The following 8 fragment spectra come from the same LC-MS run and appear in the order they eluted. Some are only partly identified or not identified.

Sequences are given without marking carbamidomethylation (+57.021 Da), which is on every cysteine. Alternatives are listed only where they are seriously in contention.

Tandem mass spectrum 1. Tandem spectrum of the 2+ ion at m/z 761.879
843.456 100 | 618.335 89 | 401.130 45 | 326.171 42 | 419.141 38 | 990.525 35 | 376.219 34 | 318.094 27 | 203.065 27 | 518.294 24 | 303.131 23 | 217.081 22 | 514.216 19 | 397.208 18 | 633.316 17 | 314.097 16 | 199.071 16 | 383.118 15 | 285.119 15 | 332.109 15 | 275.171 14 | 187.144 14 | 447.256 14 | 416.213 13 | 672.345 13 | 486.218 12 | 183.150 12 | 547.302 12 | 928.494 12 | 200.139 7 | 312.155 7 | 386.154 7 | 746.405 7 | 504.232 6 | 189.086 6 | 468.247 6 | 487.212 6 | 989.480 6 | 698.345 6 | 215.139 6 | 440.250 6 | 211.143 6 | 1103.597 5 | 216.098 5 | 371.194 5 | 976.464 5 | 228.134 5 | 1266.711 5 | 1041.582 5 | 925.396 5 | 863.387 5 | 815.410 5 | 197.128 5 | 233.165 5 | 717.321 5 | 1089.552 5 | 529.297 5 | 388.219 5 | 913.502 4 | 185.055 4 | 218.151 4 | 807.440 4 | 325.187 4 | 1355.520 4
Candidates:
- SDDTLFPLDAATGAK isolated at M+1 0.99
Chemical formula: C66H104N16O25; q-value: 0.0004; Source protein: Dynein heavy chain (LMXM_13_1650, E9API9); Observed mass: 1521.743 Da (M+1 peak)
Identified fragments: 183.150: int(PL-CO) | 185.055: b2-H2O | 187.144: int(TL-CO) | 189.086: int(DT-CO) | 197.128: int(TL-H2O) | 199.071: int(DT-H2O) | 200.139: y2-H2O | 203.065: b2 | 211.143: int(PL) | 215.139: int(TL) | 217.081: int(DT) | 218.151: y2 | 275.171: y3 | 314.097: int(DDT-H2O) | 318.094: b3 | 326.171: int(PLD) | 332.109: int(DDT) | 371.194: int(LDAA) | 376.219: y4 | 397.208: int(PLDA) | 401.130: b4-H2O | 419.141: b4 | 447.256: y5 | 468.247: int(PLDAA) | 514.216: b5-H2O | 518.294: y6 | 633.316: y7 | 746.405: y8 | 843.456: y9 | 990.525: y10

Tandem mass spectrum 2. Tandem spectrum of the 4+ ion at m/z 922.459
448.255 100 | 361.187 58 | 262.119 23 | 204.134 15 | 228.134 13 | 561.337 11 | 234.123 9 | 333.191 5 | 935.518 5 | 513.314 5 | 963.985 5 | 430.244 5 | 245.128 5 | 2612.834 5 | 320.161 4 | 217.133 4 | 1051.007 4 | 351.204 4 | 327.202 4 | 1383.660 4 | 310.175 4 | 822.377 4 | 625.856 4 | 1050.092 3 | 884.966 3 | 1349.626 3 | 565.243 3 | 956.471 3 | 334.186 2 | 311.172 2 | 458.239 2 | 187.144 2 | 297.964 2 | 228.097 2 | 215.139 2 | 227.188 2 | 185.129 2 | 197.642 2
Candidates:
- GVATTNAFGHTGWTLASSSATSSAGDVGAAPWRPLQR isolated at M+1 0.60
Observed mass: 3685.807 Da (M+1 peak)
Identified fragments: 228.134: b3 | 311.172: b4-H2O | 513.314: y4 | 625.856: y11^2+ | 884.966: y17^2+ | 935.518: y7-NH3 | 956.471: b10 | 963.985: y19^2+ | 1051.007: y21^2+ | 1383.660: b14-H2O

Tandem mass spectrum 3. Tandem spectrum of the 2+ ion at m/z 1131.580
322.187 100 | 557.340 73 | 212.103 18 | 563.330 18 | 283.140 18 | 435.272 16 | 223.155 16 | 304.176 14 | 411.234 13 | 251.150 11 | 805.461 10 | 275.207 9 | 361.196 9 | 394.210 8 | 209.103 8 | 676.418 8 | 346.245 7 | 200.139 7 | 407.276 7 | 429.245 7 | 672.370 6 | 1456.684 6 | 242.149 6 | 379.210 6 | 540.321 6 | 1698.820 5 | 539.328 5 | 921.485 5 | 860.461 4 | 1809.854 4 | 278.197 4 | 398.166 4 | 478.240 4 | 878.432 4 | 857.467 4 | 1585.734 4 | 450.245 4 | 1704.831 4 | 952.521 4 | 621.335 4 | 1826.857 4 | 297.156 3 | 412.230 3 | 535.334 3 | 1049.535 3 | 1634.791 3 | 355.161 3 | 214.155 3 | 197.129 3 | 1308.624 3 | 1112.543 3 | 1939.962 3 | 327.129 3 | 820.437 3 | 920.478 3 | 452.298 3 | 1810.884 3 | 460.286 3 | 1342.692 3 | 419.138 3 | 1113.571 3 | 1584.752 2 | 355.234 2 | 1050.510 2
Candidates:
- LAHIQLEFCVETFDPNAKK isolated at M+2 0.99
Chemical formula: C102H158N26O30S; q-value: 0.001; Observed mass: 2261.145 Da (M+2 peak)
Identified fragments: 200.139: int(AK) | 209.103: int(AH) | 212.103: int(PN) | 214.155: int(IQ-CO) | 223.155: int(HI-CO) | 242.149: int(IQ) | 251.150: int(HI) | 275.207: y2 | 283.140: int(PNA) | 304.176: b3-H2O | 322.187: b3 | 327.129: int(DPN) | 346.245: y3 | 355.234: int(IQL) | 379.210: int(HIQ) | 398.166: int(DPNA) | 407.276: a4 | 411.234: int(PNAK) | 435.272: b4 | 450.245: int(AHIQ) | 460.286: y4 | 535.334: a5 | 540.321: y5-NH3 | 557.340: y5 | 563.330: b5 | 672.370: y6 | 676.418: b6 | 805.461: b7 | 920.478: y8 | 921.485: y8 isotope | 952.521: b8 | 1049.535: y9 | 1112.543: b9 | 1308.624: y11 | 1584.752: y13

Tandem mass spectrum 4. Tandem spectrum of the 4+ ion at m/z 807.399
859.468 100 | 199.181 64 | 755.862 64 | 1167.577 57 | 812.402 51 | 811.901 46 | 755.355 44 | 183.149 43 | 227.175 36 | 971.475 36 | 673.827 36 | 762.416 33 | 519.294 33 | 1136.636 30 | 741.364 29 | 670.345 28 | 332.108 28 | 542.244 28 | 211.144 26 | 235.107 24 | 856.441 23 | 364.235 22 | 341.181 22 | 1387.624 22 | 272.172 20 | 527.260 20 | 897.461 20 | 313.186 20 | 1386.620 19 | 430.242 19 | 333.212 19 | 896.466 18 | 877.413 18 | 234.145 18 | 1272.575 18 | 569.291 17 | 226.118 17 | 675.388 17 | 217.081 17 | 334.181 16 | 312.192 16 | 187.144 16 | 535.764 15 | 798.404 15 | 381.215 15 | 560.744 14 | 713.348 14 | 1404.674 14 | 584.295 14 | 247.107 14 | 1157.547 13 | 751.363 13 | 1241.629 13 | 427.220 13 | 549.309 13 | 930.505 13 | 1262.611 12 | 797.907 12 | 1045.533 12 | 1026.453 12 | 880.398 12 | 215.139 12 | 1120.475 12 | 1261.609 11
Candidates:
- ILYGPTHNPHTDYLMPITDDAPSGVWSVK isolated at M+2 0.98
Chemical formula: C147H218N36O44S; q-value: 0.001; Source protein: Radial spokehead-like protein (LMXM_07_0930, E9ALB0); Observed mass: 3225.567 Da (M+2 peak)
Identified fragments: 199.181: a2 | 227.175: b2 | 312.192: int(PIT) | 332.108: int(TDD) | 333.212: y3 | 341.181: int(PSGV) | 427.220: int(PITD) | 430.242: y8^2+ | 519.294: y4 | 527.260: int(PSGVW) | 542.244: int(PITDD) | 673.827: b12^2+ | 675.388: y6 | 755.355: b13^2+ | 755.862: b13^2+ isotope | 762.416: y7 | 811.901: b14^2+ | 812.402: b14^2+ isotope | 859.468: y8 | 877.413: b15^2+ | 896.466: b8 | 897.461: b8 isotope | 930.505: y9 | 1045.533: y10 | 1261.609: y12 | 1262.611: y12 isotope

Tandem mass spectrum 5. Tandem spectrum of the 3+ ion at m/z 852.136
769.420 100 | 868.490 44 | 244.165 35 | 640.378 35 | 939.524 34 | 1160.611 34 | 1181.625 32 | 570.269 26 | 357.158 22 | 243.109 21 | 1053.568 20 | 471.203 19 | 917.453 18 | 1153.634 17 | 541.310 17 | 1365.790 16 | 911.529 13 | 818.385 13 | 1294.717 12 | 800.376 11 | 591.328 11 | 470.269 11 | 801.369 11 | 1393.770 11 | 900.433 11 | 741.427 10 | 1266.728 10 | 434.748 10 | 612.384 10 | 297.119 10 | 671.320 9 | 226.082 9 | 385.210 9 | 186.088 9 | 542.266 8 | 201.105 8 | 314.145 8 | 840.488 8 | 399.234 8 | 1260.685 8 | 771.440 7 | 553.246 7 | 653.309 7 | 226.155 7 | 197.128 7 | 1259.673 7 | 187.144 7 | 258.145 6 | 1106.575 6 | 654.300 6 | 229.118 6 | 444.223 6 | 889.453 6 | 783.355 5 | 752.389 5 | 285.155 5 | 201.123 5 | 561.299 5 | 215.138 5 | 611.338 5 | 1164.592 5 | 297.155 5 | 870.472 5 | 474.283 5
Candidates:
- RIEAAVEVANQIVPMQNVTFVPK isolated at M+1 0.99
Chemical formula: C114H189N31O33S; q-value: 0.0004; Source protein: Prohibitin (LMXM_16_1610, E9AQX4); Observed mass: 2553.386 Da (M+1 peak)
Identified fragments: 186.088: int(AN) | 197.128: int(VP) | 201.123: int(VT) | 226.155: y2-H2O | 229.118: int(VE) | 243.109: int(NQ) | 244.165: y2 | 285.155: int(VAN) | 314.145: int(ANQ) | 357.158: int(PMQ) | 385.210: b7^2+ | 399.234: b3 | 434.748: b8^2+ | 470.269: b4 | 471.203: int(PMQN) | 541.310: b5 | 570.269: int(PMQNV) | 612.384: a6 | 640.378: b6 | 671.320: int(PMQNVT) | 741.427: a7 | 752.389: b7-NH3 | 769.420: b7 | 840.488: a8 | 868.490: b8 | 911.529: a9 | 939.524: b9 | 1053.568: b10 | 1153.634: a11 | 1160.611: y10 | 1164.592: b11-NH3 | 1181.625: b11 | 1259.673: y11 | 1260.685: y11 isotope | 1294.717: b12 | 1365.790: a13 | 1393.770: b13

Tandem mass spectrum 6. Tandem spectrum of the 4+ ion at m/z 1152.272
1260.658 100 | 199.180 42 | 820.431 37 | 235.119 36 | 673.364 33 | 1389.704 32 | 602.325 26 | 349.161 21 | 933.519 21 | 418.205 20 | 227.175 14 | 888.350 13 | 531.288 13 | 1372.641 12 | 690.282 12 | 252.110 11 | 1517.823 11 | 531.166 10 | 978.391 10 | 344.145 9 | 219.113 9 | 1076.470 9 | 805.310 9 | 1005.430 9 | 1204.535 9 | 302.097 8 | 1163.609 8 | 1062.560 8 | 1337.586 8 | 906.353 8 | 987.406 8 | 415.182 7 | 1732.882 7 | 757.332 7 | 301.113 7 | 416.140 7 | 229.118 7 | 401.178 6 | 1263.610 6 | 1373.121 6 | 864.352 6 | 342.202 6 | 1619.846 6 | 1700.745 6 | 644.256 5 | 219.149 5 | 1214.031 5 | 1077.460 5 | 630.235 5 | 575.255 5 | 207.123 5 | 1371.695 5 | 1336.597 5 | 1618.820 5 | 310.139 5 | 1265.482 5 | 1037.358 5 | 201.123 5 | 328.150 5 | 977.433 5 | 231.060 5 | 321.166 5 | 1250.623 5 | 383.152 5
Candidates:
- ILDDANDVPHNPEDDTVAFVEECCDNTKEPTELFAAINER isolated at M+3 0.80
- ILDDANDVPHN[Deamidated]PEDDTVAFVEECCDNTKEPTELFAAINER isolated at M+2 0.05
Source protein: Phosphodiesterase (LMXM_15_1481, E9AQE5); Observed mass: 4605.059 Da (M+3 peak)
Identified fragments for the leading candidate: 199.180: a2 | 201.123: int(TV) | 207.123: int(PH-CO) | 219.113: int(AF) | 227.175: b2 | 229.118: int(LD) | 231.060: int(DD) | 235.119: int(PH) | 252.110: int(HN) | 301.113: int(DAN) | 302.097: int(DDA) | 310.139: int(EPT-H2O) | 328.150: int(EPT) | 342.202: b3 | 344.145: int(LDD) | 349.161: int(PHN) | 401.178: y3-NH3 | 415.182: int(LDDA) | 416.140: int(DDAN) | 418.205: y3 | 531.288: y4 | 575.255: int(PHNPE) | 602.325: y5 | 673.364: y6 | 690.282: int(PHNPED) | 757.332: b7 | 820.431: y7 | 933.519: y8 | 1062.560: y9 | 1163.609: y10 | 1260.658: y11 | 1336.597: y22^2+ | 1371.695: y12-H2O | 1389.704: y12 | 1732.882: y15

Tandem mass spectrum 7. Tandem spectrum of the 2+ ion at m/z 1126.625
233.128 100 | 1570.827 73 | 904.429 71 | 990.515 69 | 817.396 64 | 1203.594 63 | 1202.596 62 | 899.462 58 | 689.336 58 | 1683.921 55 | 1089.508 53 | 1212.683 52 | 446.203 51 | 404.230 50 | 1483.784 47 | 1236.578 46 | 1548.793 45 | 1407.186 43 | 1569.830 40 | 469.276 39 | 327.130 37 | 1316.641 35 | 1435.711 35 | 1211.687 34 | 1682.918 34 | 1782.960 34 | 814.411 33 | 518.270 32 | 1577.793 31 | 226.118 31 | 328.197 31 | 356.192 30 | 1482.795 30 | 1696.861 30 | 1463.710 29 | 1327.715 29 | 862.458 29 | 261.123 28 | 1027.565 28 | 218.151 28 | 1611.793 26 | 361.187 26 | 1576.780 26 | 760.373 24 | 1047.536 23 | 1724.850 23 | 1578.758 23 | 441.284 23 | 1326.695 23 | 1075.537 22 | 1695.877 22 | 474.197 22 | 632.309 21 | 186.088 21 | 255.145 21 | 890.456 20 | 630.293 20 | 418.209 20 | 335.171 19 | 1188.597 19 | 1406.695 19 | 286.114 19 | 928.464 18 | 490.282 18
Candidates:
- GVAGALVLSGVDAIKPYYISTR isolated at M+2 0.90
Chemical formula: C103H168N26O30; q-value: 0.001; Observed mass: 2251.235 Da (M+2 peak)
Identified fragments: 328.197: a5 | 356.192: b5 | 441.284: a6 | 469.276: b6 | 899.462: y7 | 1027.565: y8 | 1211.687: y10 | 1212.683: y10 isotope | 1326.695: y11 | 1482.795: y13 | 1569.830: y14 | 1570.827: y14 isotope | 1682.918: y15 | 1683.921: y15 isotope

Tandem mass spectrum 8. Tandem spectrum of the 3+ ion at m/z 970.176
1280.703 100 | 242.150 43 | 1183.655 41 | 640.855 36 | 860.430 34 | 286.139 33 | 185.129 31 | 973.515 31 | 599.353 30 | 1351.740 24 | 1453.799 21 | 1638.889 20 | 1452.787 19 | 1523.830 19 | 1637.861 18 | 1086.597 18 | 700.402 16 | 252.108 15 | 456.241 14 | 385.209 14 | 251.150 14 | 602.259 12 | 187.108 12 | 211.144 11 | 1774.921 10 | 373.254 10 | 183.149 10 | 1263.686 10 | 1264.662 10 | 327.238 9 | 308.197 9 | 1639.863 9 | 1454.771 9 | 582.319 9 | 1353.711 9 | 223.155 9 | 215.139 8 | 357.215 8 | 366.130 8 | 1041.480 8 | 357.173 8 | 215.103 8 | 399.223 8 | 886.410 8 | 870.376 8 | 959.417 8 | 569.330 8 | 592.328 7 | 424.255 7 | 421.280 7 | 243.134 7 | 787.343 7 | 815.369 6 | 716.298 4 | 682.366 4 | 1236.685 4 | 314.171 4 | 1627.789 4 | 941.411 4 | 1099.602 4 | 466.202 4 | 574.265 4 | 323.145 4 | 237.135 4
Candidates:
- AIGLDVVSYDVHNATAPPLLCTPEVVR isolated at M+2 0.98
Chemical formula: C129H208N34O40S; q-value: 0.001; Source protein: Calpain (LMXM_21_0120, E9AUX8); Observed mass: 2907.506 Da (M+2 peak)
Identified fragments: 183.149: int(PL-CO) | 185.129: b2 | 187.108: int(VS) | 211.144: int(PL) | 215.103: int(DV) | 237.135: int(VH) | 242.150: b3 | 252.108: int(HN) | 286.139: int(GLD) | 308.197: int(PPL) | 314.171: int(DVV) | 323.145: int(HNA) | 366.130: int(SYD) | 373.254: y3 | 385.209: int(GLDV) | 399.223: int(IGLD) | 421.280: int(PPLL) | 466.202: int(DVHN) | 569.330: b6 | 582.319: y5-NH3 | 592.328: y10^2+ | 599.353: y5 | 640.855: y11^2+ | 700.402: y6 | 860.430: y7 | 973.515: y8 | 1086.597: y9 | 1183.655: y10 | 1263.686: y11-NH3 | 1280.703: y11 | 1351.740: y12 | 1452.787: y13 | 1453.799: y13 isotope | 1523.830: y14 | 1637.861: y15 | 1774.921: y16

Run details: Sample: Leishmania mexicana MHOM/GT/2001/U1103. The sample: strain: MHOM/GT/2001/U1103 Cas9 T7; material: flagellar skeletons (axonemes) of promastigotes; genotype: parental (Cas9 T7); extract: detergent- and salt-insoluble flagellar skeleton fraction. Digestion enzyme: trypsin. The spectra come from Q Exactive, and fragmentation was by HCD.